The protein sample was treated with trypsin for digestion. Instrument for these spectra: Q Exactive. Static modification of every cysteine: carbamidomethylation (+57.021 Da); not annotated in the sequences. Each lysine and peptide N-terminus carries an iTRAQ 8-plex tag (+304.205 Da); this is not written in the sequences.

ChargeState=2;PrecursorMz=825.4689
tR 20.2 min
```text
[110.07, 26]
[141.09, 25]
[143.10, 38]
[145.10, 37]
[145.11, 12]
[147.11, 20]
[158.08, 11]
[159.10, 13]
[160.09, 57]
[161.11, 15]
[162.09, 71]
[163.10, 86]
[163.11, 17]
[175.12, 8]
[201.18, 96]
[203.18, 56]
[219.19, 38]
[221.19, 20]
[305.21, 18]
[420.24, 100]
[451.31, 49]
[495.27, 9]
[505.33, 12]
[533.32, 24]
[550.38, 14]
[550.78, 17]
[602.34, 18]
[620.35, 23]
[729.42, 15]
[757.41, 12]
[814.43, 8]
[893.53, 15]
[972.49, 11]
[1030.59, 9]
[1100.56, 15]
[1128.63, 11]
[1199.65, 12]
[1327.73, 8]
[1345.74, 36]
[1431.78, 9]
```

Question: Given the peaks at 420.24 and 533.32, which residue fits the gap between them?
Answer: The spacing comes out at 113.08. That corresponds to leucine or isoleucine (L/I), residue mass 113.08.

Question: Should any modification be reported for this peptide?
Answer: No, there is none to report.

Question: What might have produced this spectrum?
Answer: DLSHGSAQVK
Est. probability: 99%
Not ruled out: none

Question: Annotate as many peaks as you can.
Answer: 110.07 -> imm. H | 420.24 -> b1+ | 451.31 -> y1+ | 505.33 -> a2+ | 533.32 -> b2+ | 550.38 -> y2+ | 550.78 -> b8++ | 602.34 -> b3-H2O+ | 620.35 -> b3+ | 729.42 -> a4+ | 757.41 -> b4+ | 814.43 -> b5+ | 893.53 -> y6+ | 972.49 -> b7+ | 1030.59 -> y7+ | 1100.56 -> b8+

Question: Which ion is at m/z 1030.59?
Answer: The peak at m/z 1030.59 is assigned to y7+, which represents the last 7 residues (HGSAQVK), charge 1+.

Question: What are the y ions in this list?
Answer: y1, y2, y6 and y7.

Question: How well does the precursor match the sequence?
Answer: Error in ppm: -7.6 (calculated m/z 825.4752).